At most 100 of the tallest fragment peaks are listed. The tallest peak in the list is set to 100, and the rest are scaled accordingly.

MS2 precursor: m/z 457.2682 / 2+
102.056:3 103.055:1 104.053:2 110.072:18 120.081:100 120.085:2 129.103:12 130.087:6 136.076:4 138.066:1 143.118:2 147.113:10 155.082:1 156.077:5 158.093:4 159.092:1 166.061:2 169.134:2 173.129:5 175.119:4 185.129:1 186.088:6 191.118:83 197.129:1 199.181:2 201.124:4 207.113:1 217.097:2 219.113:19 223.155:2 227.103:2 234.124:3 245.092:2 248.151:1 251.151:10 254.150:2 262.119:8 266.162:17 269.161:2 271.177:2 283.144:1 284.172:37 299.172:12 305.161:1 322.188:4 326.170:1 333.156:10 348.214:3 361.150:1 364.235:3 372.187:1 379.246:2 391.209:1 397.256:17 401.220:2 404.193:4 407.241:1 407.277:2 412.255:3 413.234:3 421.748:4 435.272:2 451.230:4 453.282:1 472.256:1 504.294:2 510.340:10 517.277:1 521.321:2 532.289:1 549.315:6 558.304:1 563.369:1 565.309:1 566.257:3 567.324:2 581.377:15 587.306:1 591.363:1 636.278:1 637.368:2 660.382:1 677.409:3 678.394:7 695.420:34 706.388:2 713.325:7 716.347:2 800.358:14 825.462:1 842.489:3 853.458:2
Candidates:
#1 AFNAIIHK 99%
Elemental formula: C43H68N12O10 | Calculated mass: 912.5181 Da | Precursor mass error: +4.1 ppm | Measured neutral mass: 912.522 Da | Order not shown by the fragments: none
Peak labels:
110.072,imm(H)
120.081,imm(F)
129.103,y1-18
130.087,y1-17
147.113,y1
158.093,int. NA-28
185.129,int. AI
186.088,int. NA
191.118,a2
219.113,b2
223.155,int. IH-28
234.124,int. FN-28
251.151,int. IH
262.119,int. FN
266.162,y2-18
284.172,y2
299.172,int. NAI
305.161,a3
333.156,b3
348.214,y6^2
364.235,int. IIH
379.246,y3-18
397.256,y3
404.193,b4
412.255,int. NAII
413.234,y7-17^2
421.748,y7^2
435.272,int. AIIH
510.340,y4
517.277,b5
581.377,y5
678.394,y6-17
695.420,y6
825.462,y7-17
842.489,y7

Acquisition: The sample was sourced from Actinia fragacea. Sample details: extract: SDT buffer protein extract, trypsin digest. The peptides come from proteins digested with trypsin. Instrument: Q Exactive HF (fragmentation by HCD).